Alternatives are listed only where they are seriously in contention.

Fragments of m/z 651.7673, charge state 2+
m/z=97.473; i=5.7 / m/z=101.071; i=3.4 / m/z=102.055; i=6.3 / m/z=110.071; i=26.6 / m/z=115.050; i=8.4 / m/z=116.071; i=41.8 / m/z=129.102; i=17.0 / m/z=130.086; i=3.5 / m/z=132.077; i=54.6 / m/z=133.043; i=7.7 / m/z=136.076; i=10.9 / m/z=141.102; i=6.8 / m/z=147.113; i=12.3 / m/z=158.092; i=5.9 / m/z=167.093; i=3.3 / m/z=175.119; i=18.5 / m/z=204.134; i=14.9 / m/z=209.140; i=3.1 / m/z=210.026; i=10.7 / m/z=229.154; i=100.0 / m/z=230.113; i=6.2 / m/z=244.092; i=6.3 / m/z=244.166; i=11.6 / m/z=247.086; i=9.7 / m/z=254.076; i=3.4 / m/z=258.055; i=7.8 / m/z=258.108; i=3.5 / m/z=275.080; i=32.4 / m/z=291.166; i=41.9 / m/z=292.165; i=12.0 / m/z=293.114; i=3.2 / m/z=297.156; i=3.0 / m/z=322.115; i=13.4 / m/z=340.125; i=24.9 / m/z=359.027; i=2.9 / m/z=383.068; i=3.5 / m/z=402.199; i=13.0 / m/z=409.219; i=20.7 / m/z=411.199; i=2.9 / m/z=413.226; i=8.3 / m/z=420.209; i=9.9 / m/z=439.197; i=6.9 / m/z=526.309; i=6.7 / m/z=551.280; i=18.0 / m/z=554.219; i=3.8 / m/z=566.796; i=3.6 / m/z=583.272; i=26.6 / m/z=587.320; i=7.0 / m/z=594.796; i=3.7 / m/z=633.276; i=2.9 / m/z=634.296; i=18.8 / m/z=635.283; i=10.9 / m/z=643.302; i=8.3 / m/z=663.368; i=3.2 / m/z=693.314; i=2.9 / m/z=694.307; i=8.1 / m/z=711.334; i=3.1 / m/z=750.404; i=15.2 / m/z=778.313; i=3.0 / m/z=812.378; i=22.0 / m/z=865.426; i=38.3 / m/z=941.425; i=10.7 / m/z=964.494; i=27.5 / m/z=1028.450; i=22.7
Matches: {"NC[Carbamidomethyl]SETQYE[Carbamidomethyl]SK": "outside chance", "NC[Carbamidomethyl]SETQYESK[Carbamidomethyl]": "outside chance"}
What each peak is (first sequence): immonium Q 101.071; immonium E 102.055; y1-H2O 129.102; y1-NH3 130.086; immonium C(cam) 133.043; immonium Y 136.076; y1 147.113; a2 247.086; b2-NH3 258.055; b2 275.080; y3-H2O 402.199; y3 420.209; y4 583.272; y5-H2O 693.314; y5-NH3 694.307; y5 711.334; y6 812.378; y7 941.425; y8 1028.450

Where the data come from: The sample under study is from Mus musculus. Conditions of this sample: genotype: wild type. Digestion enzyme: trypsin. Recorded with HCD fragmentation (instrument: Q Exactive Plus).